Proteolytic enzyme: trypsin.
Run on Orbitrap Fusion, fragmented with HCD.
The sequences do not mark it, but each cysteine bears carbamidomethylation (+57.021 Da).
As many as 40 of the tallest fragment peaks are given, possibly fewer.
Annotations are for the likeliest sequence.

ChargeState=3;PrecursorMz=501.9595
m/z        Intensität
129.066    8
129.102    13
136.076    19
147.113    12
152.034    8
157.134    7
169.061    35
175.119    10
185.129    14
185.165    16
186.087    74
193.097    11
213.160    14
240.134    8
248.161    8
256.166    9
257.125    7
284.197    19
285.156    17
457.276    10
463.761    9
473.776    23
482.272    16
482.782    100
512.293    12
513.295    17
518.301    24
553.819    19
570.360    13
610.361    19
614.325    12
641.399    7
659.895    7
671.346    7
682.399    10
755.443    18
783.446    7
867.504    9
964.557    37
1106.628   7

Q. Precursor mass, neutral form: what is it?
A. It is 1502.857 Da, since (m/z − 1.00728) × 3 gives that value.

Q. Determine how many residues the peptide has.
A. It has 15 residues.

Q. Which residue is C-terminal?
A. K (lysine).

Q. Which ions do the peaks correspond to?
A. 147.113 is y1 +K | 248.161 is y2 +T | 482.272 is y4 +PH | 610.361 is y5 +K | 867.504 is y8 +GSI | 964.557 is y9 +P | 482.782 is y9^2 | 518.301 is y10^2 +A | 1106.628 is y11 +A | 553.819 is y11^2 | 659.895 is y13^2 +VL | 186.087 is b2 +GQ | 285.156 is b3 +V | 129.102 is y1-H2O | 473.776 is y9-H2O^2 | 169.061 is b2-NH3 | 157.134 is int. LA-CO | 185.129 is int. LA | 185.165 is int. VL-CO | 213.160 is int. VL | 240.134 is int. AAP | 256.166 is int. LAA | 284.197 is int. VLA

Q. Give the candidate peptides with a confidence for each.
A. GQVLAAPGSIKPHTK (almost certain)

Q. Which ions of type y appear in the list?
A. y1, y2, y4, y5, y8, y9, y10, y11 and y13.

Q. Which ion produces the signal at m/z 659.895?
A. That peak, m/z 659.895, is y13^2: the last 13 residues (VLAAPGSIKPHTK), charge 2+.